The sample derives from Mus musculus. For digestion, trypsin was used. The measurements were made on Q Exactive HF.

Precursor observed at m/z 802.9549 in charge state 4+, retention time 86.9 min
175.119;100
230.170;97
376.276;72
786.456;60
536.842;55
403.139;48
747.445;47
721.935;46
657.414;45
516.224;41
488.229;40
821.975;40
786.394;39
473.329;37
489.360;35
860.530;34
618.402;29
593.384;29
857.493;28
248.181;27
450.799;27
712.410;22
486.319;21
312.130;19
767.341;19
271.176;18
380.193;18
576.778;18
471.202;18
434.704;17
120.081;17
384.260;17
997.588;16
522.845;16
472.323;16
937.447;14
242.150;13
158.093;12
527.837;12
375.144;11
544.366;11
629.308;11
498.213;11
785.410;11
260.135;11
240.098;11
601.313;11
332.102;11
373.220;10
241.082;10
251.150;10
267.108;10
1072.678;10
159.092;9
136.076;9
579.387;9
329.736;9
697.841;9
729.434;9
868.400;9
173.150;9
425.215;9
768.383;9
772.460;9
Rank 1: [+229.1629]-AK[+229.1629]LEATLQEEAAIQQEHLEELK[+229.1629]
Conf.: near certain
PTMs: a TMT 6/10/11-plex tag on the N-terminus, a TMT 6/10/11-plex tag on K2 and a TMT 6/10/11-plex tag on K22
Formula: C133[13C]12H241N32[15N]3O45
From protein: Mitochondrial proton/calcium exchanger protein (Letm1, Q9Z2I0)
Species: Mus musculus
Stretches of unproven order: A1-K2, L3-E4, I13-E16
Annotation:
175.119;100 = ?
230.170;97 = whole tag
376.276;72 = y(1)+
786.456;60 = b(10)++
536.842;55 = b(6)++
403.139;48 = ?
747.445;47 = y(4)+
721.935;46 = b(9)++
657.414;45 = b(8)++
516.224;41 = ?
488.229;40 = ?
821.975;40 = b(11)++
786.394;39 = ?
473.329;37 = ?
489.360;35 = y(2)+
860.530;34 = y(5)+
618.402;29 = y(3)+
593.384;29 = b(7)++
857.493;28 = b(12)++
248.181;27 = ?
450.799;27 = b(4)++
712.410;22 = ?
486.319;21 = b(5)++
312.130;19 = ?
767.341;19 = ?
271.176;18 = ?
380.193;18 = internal EHL
576.778;18 = ?
471.202;18 = ?
434.704;17 = ?
120.081;17 = ?
384.260;17 = ?
997.588;16 = y(6)+
522.845;16 = ?
472.323;16 = ?
937.447;14 = ?
242.150;13 = internal LQ
158.093;12 = ?
527.837;12 = b(6)-H2O++
375.144;11 = ?
544.366;11 = ?
629.308;11 = ?
498.213;11 = ?
785.410;11 = ?
260.135;11 = ?
240.098;11 = ?
601.313;11 = ?
332.102;11 = ?
373.220;10 = ?
241.082;10 = ?
251.150;10 = internal HL
267.108;10 = internal EH
1072.678;10 = b(6)+
159.092;9 = ?
136.076;9 = ?
579.387;9 = ?
329.736;9 = b(2)++
697.841;9 = ?
729.434;9 = y(4)-H2O+
868.400;9 = ?
173.150;9 = ?
425.215;9 = ?
768.383;9 = ?
772.460;9 = ?